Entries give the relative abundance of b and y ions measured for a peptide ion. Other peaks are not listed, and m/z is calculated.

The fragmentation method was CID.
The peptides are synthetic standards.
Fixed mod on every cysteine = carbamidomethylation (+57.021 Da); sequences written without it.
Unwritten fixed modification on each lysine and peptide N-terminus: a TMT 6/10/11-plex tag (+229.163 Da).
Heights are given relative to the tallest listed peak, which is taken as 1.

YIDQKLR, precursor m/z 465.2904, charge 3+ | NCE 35
175.119 ... 0.04 "y(1)"
387.263 ... 1.00 "y(4)^2+"
393.234 ... 0.03 "b(1)"
444.777 ... 0.03 "y(5)^2+"
501.319 ... 0.02 "y(6)^2+"
506.318 ... 0.02 "b(2)"
553.834 ... 0.14 "b(5)^2+"
610.376 ... 0.15 "b(6)^2+"
621.345 ... 0.50 "b(3)"

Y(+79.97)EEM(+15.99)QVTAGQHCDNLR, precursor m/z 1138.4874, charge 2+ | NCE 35
402.246 ... 0.74 "y(3)"
473.200 ... 0.13 "b(1)"
500.225 ... 0.03 "y(8)^2+"
517.273 ... 0.10 "y(4)"
586.267 ... 0.01 "y(10)^2+"
602.242 ... 0.18 "b(2)"
677.304 ... 0.29 "y(5)"
731.285 ... 0.41 "b(3)"
773.348 ... 0.01 "y(13)^2+"
814.362 ... 0.65 "y(6)"
837.870 ... 0.02 "y(14)^2+"
878.320 ... 0.18 "b(4)"
880.355 ... 0.06 "b(12)^2+"
937.868 ... 0.05 "b(13)^2+"
942.421 ... 0.24 "y(7)"
999.443 ... 0.96 "y(8)"
1006.379 ... 0.27 "b(5)"
1051.432 ... 0.22 "b(15)^2+"
1070.480 ... 0.65 "y(9)"
1105.447 ... 0.70 "b(6)"
1171.527 ... 1.00 "y(10)"
1206.495 ... 0.08 "b(7)"
1270.596 ... 0.30 "y(11)"
1277.532 ... 0.12 "b(8)"
1334.554 ... 0.11 "b(9)"
1398.654 ... 0.22 "y(12)"
1462.612 ... 0.25 "b(10)"
1545.690 ... 0.11 "y(13)"
1599.671 ... 0.11 "b(11)"
1674.732 ... 0.09 "y(14)"
1759.702 ... 0.06 "b(12)"
1803.775 ... 0.07 "y(15)"
1874.729 ... 0.38 "b(13)"
1988.772 ... 0.05 "b(14)"

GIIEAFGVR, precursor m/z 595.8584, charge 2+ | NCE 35
175.119 ... 0.08 "y(1)"
274.187 ... 0.02 "y(2)"
287.192 ... 0.25 "b(1)"
331.209 ... 0.05 "y(3)"
400.276 ... 0.37 "b(2)"
478.277 ... 0.07 "y(4)"
513.360 ... 0.29 "b(3)"
549.314 ... 1.00 "y(5)"
642.402 ... 1.00 "b(4)"
678.357 ... 0.19 "y(6)"
713.440 ... 0.62 "b(5)"
791.441 ... 0.40 "y(7)"
860.508 ... 0.33 "b(6)"
904.525 ... 0.12 "y(8)"
917.529 ... 0.64 "b(7)"
1016.598 ... 0.30 "b(8)"

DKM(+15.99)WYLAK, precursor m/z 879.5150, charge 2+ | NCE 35
376.276 ... 0.40 "y(1)"
447.313 ... 0.20 "y(2)"
707.420 ... 1.00 "y(7)^2+"
723.460 ... 0.20 "y(4)"

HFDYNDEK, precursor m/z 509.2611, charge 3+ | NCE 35
257.652 ... 0.01 "b(2)^2+"
310.676 ... 0.04 "y(3)^2+"
315.166 ... 0.43 "b(3)^2+"
367.229 ... 0.30 "b(1)"
376.276 ... 1.00 "y(1)"
396.698 ... 0.32 "b(4)^2+"
449.229 ... 0.14 "y(5)^2+"
453.719 ... 0.73 "b(5)^2+"
505.318 ... 0.09 "y(2)"
514.298 ... 0.07 "b(2)"
575.754 ... 0.53 "b(7)^2+"
580.277 ... 0.02 "y(7)^2+"
620.345 ... 0.66 "y(3)"
629.324 ... 0.54 "b(3)"
734.388 ... 0.17 "y(4)"
792.388 ... 0.21 "b(4)"
897.452 ... 0.02 "y(5)"
906.431 ... 0.06 "b(5)"
1021.458 ... 0.01 "b(6)"

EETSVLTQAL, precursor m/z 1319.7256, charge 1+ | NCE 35
488.255 ... 0.09 "b(2)"
545.329 ... 0.02 "y(5)"
589.303 ... 0.11 "b(3)"
676.335 ... 0.32 "b(4)"
775.404 ... 0.61 "b(5)"
888.488 ... 0.80 "b(6)"
961.520 ... 0.03 "y(9)"
989.535 ... 0.40 "b(7)"
1117.594 ... 0.73 "b(8)"
1188.631 ... 1.00 "b(9)"

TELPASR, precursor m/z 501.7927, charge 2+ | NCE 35
175.119 ... 0.24 "y(1)"
262.151 ... 0.04 "y(2)"
272.166 ... 0.01 "y(5)^2+"
331.218 ... 0.14 "b(1)"
333.188 ... 0.02 "y(3)"
430.241 ... 0.33 "y(4)"
460.260 ... 0.93 "b(2)"
543.325 ... 0.79 "y(5)"
573.345 ... 1.00 "b(3)"
670.397 ... 0.07 "b(4)"
672.367 ... 0.30 "y(6)"
741.434 ... 0.61 "b(5)"
828.466 ... 0.40 "b(6)"

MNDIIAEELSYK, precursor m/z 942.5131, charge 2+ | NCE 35
361.211 ... 0.07 "b(1)"
376.276 ... 0.17 "y(1)"
475.254 ... 0.08 "b(2)"
539.339 ... 0.15 "y(2)"
590.281 ... 1.00 "b(3)"
591.334 ... 0.20 "y(8)^2+"
626.371 ... 0.25 "y(3)"
703.365 ... 0.35 "b(4)"
739.455 ... 0.24 "y(4)"
816.449 ... 0.34 "b(5)"
868.498 ... 0.24 "y(5)"
887.486 ... 0.20 "b(6)"
997.540 ... 0.17 "y(6)"
1016.528 ... 0.21 "b(7)"
1068.578 ... 0.47 "y(7)"
1145.571 ... 0.26 "b(8)"
1181.661 ... 0.31 "y(8)"
1258.655 ... 0.16 "b(9)"
1294.746 ... 0.58 "y(9)"
1345.687 ... 0.07 "b(10)"
1409.773 ... 0.05 "y(10)"
1508.750 ... 0.02 "b(11)"
1523.815 ... 0.08 "y(11)"

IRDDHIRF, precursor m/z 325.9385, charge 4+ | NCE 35
218.139 ... 0.03 "y(3)^2+"
286.669 ... 0.24 "y(4)^2+"
289.494 ... 1.00 "b(5)^3+"
307.695 ... 0.59 "b(3)^2+"
327.189 ... 0.02 "b(6)^3+"
343.254 ... 0.02 "b(1)"
344.182 ... 0.35 "y(5)^2+"
365.208 ... 0.71 "b(4)^2+"
379.223 ... 0.31 "b(7)^3+"
401.696 ... 0.04 "y(6)^2+"
433.738 ... 0.37 "b(5)^2+"
435.271 ... 0.53 "y(3)"
490.280 ... 0.02 "b(6)^2+"

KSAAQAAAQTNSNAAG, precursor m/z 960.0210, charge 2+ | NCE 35
579.356 ... 0.10 "b(8)^2+"
587.428 ... 0.10 "b(1)"
634.279 ... 0.02 "y(7)"
643.385 ... 0.20 "b(9)^2+"
674.460 ... 0.03 "b(2)"
693.909 ... 0.14 "b(10)^2+"
745.497 ... 0.09 "b(3)"
750.930 ... 0.28 "b(11)^2+"
762.338 ... 0.03 "y(8)"
794.446 ... 0.16 "b(12)^2+"
816.534 ... 0.12 "b(4)"
833.375 ... 0.05 "y(9)"
851.468 ... 0.45 "b(13)^2+"
886.986 ... 0.90 "b(14)^2+"
904.412 ... 0.04 "y(10)"
922.505 ... 1.00 "b(15)^2+"
944.593 ... 0.14 "b(5)"
1015.630 ... 0.21 "b(6)"
1086.667 ... 0.33 "b(7)"
1103.508 ... 0.01 "y(12)"
1157.704 ... 0.30 "b(8)"
1174.545 ... 0.02 "y(13)"
1285.763 ... 0.24 "b(9)"
1386.811 ... 0.08 "b(10)"
1500.854 ... 0.03 "b(11)"
1587.885 ... 0.01 "b(12)"

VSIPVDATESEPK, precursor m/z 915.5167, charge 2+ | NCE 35
329.239 ... 0.12 "b(1)"
376.276 ... 0.10 "y(1)"
416.271 ... 0.30 "b(2)"
473.328 ... 0.64 "y(2)"
529.355 ... 0.42 "b(3)"
602.371 ... 0.05 "y(3)"
626.407 ... 0.02 "b(4)"
651.343 ... 0.04 "y(10)^2+"
689.403 ... 0.13 "y(4)"
707.885 ... 0.01 "y(11)^2+"
725.476 ... 0.08 "b(5)"
751.401 ... 0.01 "y(12)^2+"
818.446 ... 0.05 "y(5)"
840.503 ... 0.54 "b(6)"
990.531 ... 0.54 "y(7)"
1012.588 ... 0.04 "b(8)"
1105.557 ... 0.09 "y(8)"
1141.630 ... 0.13 "b(9)"
1204.626 ... 0.03 "y(9)"
1228.662 ... 0.05 "b(10)"
1301.679 ... 1.00 "y(10)"
1357.705 ... 0.39 "b(11)"
1414.763 ... 0.06 "y(11)"
1454.758 ... 0.04 "b(12)"
1501.795 ... 0.18 "y(12)"

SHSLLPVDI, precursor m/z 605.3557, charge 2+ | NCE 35
247.129 ... 0.02 "y(2)"
327.692 ... 0.03 "b(4)^2+"
384.234 ... 0.08 "b(5)^2+"
432.761 ... 0.12 "b(6)^2+"
443.250 ... 0.61 "y(4)"
454.261 ... 0.01 "b(2)"
482.295 ... 0.22 "b(7)^2+"
539.808 ... 0.64 "b(8)^2+"
541.293 ... 0.04 "b(3)"
556.334 ... 0.09 "y(5)"
654.377 ... 0.10 "b(4)"
767.461 ... 1.00 "b(5)"

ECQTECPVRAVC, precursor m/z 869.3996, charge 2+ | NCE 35
359.213 ... 0.10 "b(1)"
495.728 ... 0.03 "y(8)^2+"
505.255 ... 0.05 "y(4)"
519.243 ... 0.08 "b(2)"
604.324 ... 0.01 "y(5)"
647.302 ... 0.11 "b(3)"
695.326 ... 0.57 "b(9)^2+"
701.376 ... 0.22 "y(6)"
730.845 ... 0.47 "b(10)^2+"
748.350 ... 0.14 "b(4)"
780.379 ... 1.00 "b(11)^2+"
877.392 ... 0.25 "b(5)"
990.450 ... 0.09 "y(8)"
1037.423 ... 0.36 "b(6)"
1091.497 ... 0.13 "y(9)"
1219.556 ... 0.04 "y(10)"
1233.544 ... 0.13 "b(8)"
1379.586 ... 0.16 "y(11)"
1559.751 ... 0.01 "b(11)"